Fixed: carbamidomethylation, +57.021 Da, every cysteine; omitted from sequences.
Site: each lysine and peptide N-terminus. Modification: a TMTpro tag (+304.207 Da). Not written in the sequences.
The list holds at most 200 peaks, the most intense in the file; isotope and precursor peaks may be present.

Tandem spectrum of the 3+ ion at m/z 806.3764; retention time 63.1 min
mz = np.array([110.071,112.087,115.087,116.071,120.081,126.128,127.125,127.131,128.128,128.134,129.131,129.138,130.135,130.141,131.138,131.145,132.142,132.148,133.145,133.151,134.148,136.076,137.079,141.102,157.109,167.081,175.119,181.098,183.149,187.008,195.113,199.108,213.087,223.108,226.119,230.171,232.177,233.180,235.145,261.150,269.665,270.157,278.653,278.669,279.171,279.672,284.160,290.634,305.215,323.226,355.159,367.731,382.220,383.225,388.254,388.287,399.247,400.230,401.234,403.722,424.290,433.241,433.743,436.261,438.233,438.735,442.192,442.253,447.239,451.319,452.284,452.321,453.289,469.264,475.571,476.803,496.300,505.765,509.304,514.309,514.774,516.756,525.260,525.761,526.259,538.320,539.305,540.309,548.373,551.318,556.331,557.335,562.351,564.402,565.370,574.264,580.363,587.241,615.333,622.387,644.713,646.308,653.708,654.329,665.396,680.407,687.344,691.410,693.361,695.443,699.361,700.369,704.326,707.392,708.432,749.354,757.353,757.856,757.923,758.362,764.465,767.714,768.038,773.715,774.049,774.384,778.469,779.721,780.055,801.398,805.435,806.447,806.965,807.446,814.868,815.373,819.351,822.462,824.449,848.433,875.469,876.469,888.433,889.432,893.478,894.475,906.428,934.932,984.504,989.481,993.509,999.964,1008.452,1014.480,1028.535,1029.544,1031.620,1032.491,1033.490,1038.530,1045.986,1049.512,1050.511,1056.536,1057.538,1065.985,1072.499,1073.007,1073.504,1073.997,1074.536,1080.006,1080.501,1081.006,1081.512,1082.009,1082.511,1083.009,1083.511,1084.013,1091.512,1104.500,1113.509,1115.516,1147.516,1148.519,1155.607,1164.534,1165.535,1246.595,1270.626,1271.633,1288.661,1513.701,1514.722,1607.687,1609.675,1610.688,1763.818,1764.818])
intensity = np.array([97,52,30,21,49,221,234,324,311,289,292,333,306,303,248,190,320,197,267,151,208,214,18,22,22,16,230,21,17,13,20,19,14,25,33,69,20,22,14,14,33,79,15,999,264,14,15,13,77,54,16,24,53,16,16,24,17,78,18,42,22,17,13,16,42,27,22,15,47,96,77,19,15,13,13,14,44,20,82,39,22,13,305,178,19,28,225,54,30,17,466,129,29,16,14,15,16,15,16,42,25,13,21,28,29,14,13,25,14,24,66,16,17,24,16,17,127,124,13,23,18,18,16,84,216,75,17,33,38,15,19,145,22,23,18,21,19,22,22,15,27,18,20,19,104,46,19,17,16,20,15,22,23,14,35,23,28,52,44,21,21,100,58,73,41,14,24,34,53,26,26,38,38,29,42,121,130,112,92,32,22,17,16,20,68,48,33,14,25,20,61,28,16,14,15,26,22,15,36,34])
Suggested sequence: FGIS(ph)DSYVDGSSFDPQRR
Estimated confidence: confident, 98%
Modified residues: phosphorylation on S4; Molecular formula: C96[13C]7H155N26[15N]2O37P; Calculated monoisotopic mass: 2416.1021 Da; Error: +2.2 ppm; Bond coverage: 9 of 17; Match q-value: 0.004; Neutral mass: 2416.107 Da; Order not fixed by the main ion series: S6-V8, G10-D14, P15-R17
Identified fragments: 112.087 immonium R-NH3 | 120.081 immonium F | 126.128 tag reporter | 127.125 tag reporter | 127.131 tag reporter | 128.128 tag reporter | 128.134 tag reporter | 129.131 tag reporter | 129.138 tag reporter | 130.135 tag reporter | 130.141 tag reporter | 131.138 tag reporter | 131.145 tag reporter | 132.142 tag reporter | 132.148 tag reporter | 133.145 tag reporter | 133.151 tag reporter | 134.148 tag reporter | 136.076 immonium Y | 137.079 immonium Y 13C | 157.109 y1-H2O+ | 175.119 y1+ | 213.087 DP internal | 226.119 PQ internal | 270.157 y4-NH3++ | 278.669 y4++ | 279.171 y4++ 13C | 279.672 y4++ 13C2 | 305.215 tag ion | 382.220 PQR internal | 383.225 PQR internal 13C | 424.290 a1+ | 442.253 y3-NH3+ | 452.284 b1+ | 453.289 b1+ 13C | 509.304 b2+ | 525.260 y9++ | 525.761 y9++ 13C | 526.259 y9++ 13C2 | 538.320 y4-H2O+ | 539.305 y4-NH3+ | 540.309 y4-NH3+ 13C | 556.331 y4+ | 557.335 y4+ 13C | 574.264 y10-NH3++ | 622.387 b3+ | 654.329 y5-NH3+ | 691.410 b4-H3PO4+ | 757.353 y13++ | 757.856 y13++ 13C | 758.362 y13++ 13C2 | 773.715 parent-H3PO4+++ | 774.049 parent-H3PO4+++ 13C | 774.384 parent-H3PO4+++ 13C2 | 801.398 y6-NH3+ | 814.868 y14++ | 815.373 y14++ 13C | 888.433 y7-NH3+ | 889.432 y7-NH3+ 13C | 1032.491 y9-NH3+ | 1033.490 y9-NH3+ 13C | 1049.512 y9+ | 1050.511 y9+ 13C | 1056.536 b7-H3PO4+ | 1057.538 b7-H3PO4+ 13C | 1073.007 b17-H3PO4++ | 1073.504 b17-H3PO4++ 13C | 1073.997 b17-H3PO4++ 13C2 | 1147.516 y10-NH3+ | 1148.519 y10-NH3+ 13C | 1155.607 b8-H3PO4+ | 1164.534 y10+ | 1270.626 b9-H3PO4+ | 1271.633 b9-H3PO4+ 13C | 1513.701 y13+ | 1763.818 b14-H3PO4+ | 1764.818 b14-H3PO4+ 13C

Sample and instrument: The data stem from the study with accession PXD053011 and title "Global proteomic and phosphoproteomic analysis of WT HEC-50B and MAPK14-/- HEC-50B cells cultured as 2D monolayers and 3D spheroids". Taxonomy: Homo sapiens. Conditions of this sample: strain: HEC-50B; material: cells; time: 12 days culture; extract: phosphopeptides (Fe-NTA enrichment); mixed conditions: wild type and MAPK14 knockout, 2D monolayer and 3D spheroid; fraction: 1. Protein digestion was performed with trypsin. Spectra were acquired by HCD fragmentation; the instrument was Orbitrap Exploris 480.